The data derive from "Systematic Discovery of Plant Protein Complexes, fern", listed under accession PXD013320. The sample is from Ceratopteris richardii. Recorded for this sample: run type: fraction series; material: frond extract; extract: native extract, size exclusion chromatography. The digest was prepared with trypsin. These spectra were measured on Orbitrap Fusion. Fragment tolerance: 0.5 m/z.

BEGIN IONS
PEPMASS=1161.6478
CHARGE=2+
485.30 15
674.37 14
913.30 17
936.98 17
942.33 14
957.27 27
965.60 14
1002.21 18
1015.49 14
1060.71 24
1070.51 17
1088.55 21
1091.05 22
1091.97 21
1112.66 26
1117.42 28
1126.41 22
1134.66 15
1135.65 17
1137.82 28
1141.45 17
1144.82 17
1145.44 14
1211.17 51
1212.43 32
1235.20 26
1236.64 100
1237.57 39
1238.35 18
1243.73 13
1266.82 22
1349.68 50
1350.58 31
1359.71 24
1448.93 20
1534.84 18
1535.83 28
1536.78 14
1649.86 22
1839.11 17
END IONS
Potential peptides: {"SFAVIGVDPAVMGIGPAAAIPAAVK": 0.75, "MAALRMGSALDVLAQPVLPRGR": 0.05}
More than one peptide fits the precursor and some of the fragments.
Neutral mass: 2321.281 Da
Fragment assignments for the leading candidate:
957.27: b10
1266.82: y14
1135.65: y13
485.30: y5
965.60: y11
674.37: b7